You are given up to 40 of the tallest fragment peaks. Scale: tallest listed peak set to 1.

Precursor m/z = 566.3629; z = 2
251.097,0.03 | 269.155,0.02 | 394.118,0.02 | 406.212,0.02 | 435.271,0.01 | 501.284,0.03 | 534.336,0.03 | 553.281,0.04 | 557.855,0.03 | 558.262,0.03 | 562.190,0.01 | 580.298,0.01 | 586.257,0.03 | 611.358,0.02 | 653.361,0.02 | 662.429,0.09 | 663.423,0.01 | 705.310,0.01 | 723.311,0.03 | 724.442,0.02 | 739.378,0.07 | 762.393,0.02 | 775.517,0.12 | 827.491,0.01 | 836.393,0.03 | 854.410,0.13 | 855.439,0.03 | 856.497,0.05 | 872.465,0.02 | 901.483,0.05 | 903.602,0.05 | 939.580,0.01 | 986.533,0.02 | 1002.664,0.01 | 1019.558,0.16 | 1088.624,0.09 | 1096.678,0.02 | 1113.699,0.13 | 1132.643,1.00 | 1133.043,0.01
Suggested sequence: EVKIKVFRL
Estimated confidence: probable, 90%
Calculated mass: 1130.7176 Da; Matched intensity: 14%; Backbone bonds with an ion: 6 of 8; From protein: Inactive ubiquitin thioesterase OTULINL (OTULINL, Q9NUU6); Protein positions: 310-318; Protein's organism: Homo sapiens; Order taken from the database: F7-L9
Matched peaks:
435.271 y3
534.336 y4
557.855 precursor-NH3²⁺
662.429 y5
663.423 y5 13C
775.517 y6
827.491 b7-NH3
903.602 y7
1002.664 y8
Probably mixed in: DYDSVFHHL/2 at m/z 566.75, with y2 269.155, b3 394.118, y3 406.212, y4 553.281, y6 739.378, y7 854.410

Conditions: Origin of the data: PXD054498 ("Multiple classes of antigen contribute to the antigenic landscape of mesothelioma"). organism=Homo sapiens. The sample: material: pleural effusion cells; clinical group: epithelioid malignant pleural mesothelioma; extract: HLA class I peptides (W6/32 immunoprecipitation). These peptides were analyzed without prior protease digestion. The measurements were made on Bruker Daltonics timsTOF series.